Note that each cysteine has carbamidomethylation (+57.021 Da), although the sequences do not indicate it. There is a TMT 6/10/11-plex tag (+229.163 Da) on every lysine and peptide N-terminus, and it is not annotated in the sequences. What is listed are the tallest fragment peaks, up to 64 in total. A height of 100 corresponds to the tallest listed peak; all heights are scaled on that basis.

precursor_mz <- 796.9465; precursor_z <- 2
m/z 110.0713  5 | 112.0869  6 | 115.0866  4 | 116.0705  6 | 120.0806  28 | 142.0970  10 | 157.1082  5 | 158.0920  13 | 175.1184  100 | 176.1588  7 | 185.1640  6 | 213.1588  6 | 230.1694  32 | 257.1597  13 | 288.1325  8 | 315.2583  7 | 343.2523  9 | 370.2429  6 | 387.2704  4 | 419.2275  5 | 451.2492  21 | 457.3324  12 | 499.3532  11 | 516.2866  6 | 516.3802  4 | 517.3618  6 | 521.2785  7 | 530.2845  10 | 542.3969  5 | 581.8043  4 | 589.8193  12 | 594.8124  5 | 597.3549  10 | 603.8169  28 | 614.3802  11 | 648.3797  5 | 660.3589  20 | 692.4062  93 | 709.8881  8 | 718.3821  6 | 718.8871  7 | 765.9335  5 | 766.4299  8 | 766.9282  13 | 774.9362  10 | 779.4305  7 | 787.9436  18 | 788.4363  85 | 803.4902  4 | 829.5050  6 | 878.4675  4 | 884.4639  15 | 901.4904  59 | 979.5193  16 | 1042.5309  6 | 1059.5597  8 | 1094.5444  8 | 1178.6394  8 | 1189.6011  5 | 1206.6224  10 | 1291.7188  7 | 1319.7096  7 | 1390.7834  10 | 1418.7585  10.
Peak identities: 112.09: immonium R-NH3, 120.08: immonium F, 157.11: y1-H2O, 158.09: y1-NH3, 175.12: y1, 185.16: int(LV-CO), 213.16: int(LV), 230.17: whole tag, 257.16: y2-NH3, 315.26: a1, 343.25: b1, 370.24: y3-NH3, 387.27: y3, 419.23: int(GTFL), 451.25: b6(2+), 499.35: b2, 521.28: b8-H2O(2+), 530.28: b8(2+), 594.81: b9-H2O(2+), 597.35: b3-NH3, 603.82: b9(2+), 614.38: b3, 660.36: b10(2+), 692.41: y6, 709.89: b11(2+), 787.94: prec-H2O(2+), 788.44: prec-NH3(2+), 878.47: y8, 884.46: b6-NH3, 901.49: b6, 979.52: y9, 1042.53: b8-NH3, 1059.56: b8, 1094.54: y10, 1178.64: a9, 1189.60: b9-NH3, 1206.62: b9, 1291.72: a10, 1319.71: b10
Leading candidate: LRDTADGTFLVR
P(correct): 99%
PTMs: only the fixed ones
Error: -6.3 ppm
Protein's organism: Mus musculus

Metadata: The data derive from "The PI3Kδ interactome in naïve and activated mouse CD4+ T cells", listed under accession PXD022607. The sample originates from Mus musculus. Experimental condition: material: CD4+ T cell blasts; extract: streptavidin affinity purification; mixed: p110δ-AviTag vs control pull-down, unstimulated vs TCR-stimulated. Peptides were produced with trypsin as the protease. Which instrument and fragmentation? Q Exactive Plus and HCD.